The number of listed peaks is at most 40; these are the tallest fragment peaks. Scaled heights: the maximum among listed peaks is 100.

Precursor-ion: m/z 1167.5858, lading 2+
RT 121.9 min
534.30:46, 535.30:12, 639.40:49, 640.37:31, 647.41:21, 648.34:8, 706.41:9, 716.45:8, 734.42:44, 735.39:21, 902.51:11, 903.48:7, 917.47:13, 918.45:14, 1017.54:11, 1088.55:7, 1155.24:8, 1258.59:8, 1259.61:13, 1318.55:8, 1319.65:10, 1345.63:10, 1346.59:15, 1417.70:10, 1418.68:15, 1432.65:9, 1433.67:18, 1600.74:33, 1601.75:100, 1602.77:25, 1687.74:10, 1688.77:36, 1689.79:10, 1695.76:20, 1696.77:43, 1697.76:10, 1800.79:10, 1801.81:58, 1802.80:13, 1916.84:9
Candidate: (tmtpro)-NDLSPASSGNAVYDFFIGR
Match probability: 0.99
Close rivals: -
Formula: C98[13C]7H157N25[15N]2O33 | Error: -1.8 ppm | Share of listed intensity explained: 45% | Backbone bonds with an ion: 9 of 18 | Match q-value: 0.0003 | Source protein: Delta(14)-sterol reductase LBR (LBR, Q14739) | Position in protein: 354-372 | Organism: Homo sapiens | Observed mass: 2333.157 Da
Marked peaks: b2 = 534.30, b2 M+1 = 535.30, y5 = 639.40, b3 = 647.41, b3 M+1 = 648.34, a4 = 706.41, b4-H2O = 716.45, b4 = 734.42, b4 M+1 = 735.39, b6 = 902.51, b6 M+1 = 903.48, y7 = 917.47, y11 = 1258.59, b11 = 1318.55, y12 = 1345.63, b12 = 1417.70, y13 = 1432.65, y15 = 1600.74, y16 = 1687.74, b14 = 1695.76, y17 = 1800.79

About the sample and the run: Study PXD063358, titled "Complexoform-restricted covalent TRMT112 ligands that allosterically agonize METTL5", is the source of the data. The sample material stems from Homo sapiens. Experimental condition: strain: Ramos; material: cells; extract: streptavidin enrichment of probe-labelled proteins (protein-directed ABPP); method: TMT multiplex, MS3, Orbitrap; multiplexed conditions: DMSO or competitors FWG-1A, FWG-1B, FWG-2A, FWG-2B (50 µM, 3 h) followed by alkyne probes FWG-3A, FWG-3B, FWG-4A, FWG-4B (10 µM, 1 h); fraction: 09. Proteolytic enzyme: trypsin. How were the ions fragmented? By CID. Fragments were measured at unit resolution, so match them within 0.5 m/z.